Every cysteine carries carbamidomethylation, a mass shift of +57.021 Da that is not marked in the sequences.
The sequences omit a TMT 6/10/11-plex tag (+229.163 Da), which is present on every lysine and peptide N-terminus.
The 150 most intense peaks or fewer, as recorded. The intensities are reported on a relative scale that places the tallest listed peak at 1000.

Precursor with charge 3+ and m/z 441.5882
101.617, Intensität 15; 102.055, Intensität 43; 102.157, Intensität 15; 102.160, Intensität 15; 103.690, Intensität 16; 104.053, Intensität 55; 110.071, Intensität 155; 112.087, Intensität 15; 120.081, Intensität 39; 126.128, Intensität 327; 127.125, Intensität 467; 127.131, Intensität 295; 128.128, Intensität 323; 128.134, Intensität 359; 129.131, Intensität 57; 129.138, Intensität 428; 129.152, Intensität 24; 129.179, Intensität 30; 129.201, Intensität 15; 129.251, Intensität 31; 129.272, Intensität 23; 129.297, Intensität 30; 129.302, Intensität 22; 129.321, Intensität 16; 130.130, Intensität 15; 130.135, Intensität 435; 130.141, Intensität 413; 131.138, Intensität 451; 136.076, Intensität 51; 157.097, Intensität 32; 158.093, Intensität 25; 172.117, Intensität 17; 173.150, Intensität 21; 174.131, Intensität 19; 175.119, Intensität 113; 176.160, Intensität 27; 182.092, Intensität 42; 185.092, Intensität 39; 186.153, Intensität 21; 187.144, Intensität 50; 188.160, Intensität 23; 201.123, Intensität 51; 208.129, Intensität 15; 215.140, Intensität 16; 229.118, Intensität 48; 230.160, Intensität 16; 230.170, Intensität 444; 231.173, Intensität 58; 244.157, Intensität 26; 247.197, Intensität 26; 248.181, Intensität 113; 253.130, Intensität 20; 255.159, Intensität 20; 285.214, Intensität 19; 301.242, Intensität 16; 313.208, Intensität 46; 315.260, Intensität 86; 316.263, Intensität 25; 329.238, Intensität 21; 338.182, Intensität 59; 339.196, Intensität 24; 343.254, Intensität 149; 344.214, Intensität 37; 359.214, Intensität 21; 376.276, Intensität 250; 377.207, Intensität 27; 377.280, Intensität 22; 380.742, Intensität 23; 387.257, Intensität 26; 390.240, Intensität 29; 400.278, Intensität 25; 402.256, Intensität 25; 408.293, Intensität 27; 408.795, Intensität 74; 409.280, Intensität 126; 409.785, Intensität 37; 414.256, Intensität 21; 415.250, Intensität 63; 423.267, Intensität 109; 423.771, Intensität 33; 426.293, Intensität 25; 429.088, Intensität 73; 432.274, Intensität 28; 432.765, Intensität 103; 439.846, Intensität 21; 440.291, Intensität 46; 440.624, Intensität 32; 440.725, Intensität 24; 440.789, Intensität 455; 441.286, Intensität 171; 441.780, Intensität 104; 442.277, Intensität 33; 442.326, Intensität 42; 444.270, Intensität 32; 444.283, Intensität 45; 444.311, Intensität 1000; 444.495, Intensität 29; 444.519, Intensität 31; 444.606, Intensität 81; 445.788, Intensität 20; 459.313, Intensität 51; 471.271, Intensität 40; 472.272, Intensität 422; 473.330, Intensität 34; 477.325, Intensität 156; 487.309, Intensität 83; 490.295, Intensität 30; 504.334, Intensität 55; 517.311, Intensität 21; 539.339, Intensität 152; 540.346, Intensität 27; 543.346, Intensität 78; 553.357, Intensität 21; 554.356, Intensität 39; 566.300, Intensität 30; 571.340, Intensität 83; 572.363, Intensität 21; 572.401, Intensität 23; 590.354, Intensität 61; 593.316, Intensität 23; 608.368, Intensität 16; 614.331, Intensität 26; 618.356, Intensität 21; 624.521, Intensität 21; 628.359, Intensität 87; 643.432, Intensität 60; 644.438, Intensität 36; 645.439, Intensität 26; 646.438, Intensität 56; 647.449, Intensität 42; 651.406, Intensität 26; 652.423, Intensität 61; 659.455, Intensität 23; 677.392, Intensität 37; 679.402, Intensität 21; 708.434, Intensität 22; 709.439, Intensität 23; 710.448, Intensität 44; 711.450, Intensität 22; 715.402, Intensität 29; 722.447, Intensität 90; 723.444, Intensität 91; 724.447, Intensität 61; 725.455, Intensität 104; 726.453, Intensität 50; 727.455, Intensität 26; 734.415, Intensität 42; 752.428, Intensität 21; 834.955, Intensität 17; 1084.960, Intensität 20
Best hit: GGAGVGSMTK
ID confidence: 99%
Molecular formula: C50[13C]8H101N13[15N]2O17S
Calculated mass: 1321.7430 Da
Share of listed intensity explained: 47%
Cleavages seen: 8 of 9
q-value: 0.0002
Observed mass: 1321.743 Da
Stretches of unproven order: G1-G2
Marked peaks:
104.053 immonium M
126.128 tag reporter
127.125 tag reporter
127.131 tag reporter
128.128 tag reporter
128.134 tag reporter
129.131 tag reporter
129.138 tag reporter
130.130 tag reporter
130.135 tag reporter
130.141 tag reporter
131.138 tag reporter
230.160 y2-H2O²⁺
230.170 cleaved tag
231.173 cleaved tag iso1
339.196 y4-H2O²⁺
344.214 b2
376.276 y1
377.280 y1 iso1
387.257 a3
415.250 b3
459.313 y2-H2O
472.272 b4
477.325 y2
543.346 a5
571.340 b5
590.354 y3-H2O
608.368 y3
628.359 b6
677.392 y4-H2O
734.415 y5-H2O

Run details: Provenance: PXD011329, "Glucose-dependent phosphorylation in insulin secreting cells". This one is from Rattus norvegicus. Recorded for this sample: strain: INS-1E; material: cell lysate; medium: Krebs-Ringer bicarbonate HEPES buffer; multiplexed conditions: high glucose 16.7 mM and low glucose 2.5 mM at 5, 30 and 60 min. Digestion protease: trypsin. The mass spectrometer was LTQ Orbitrap Elite.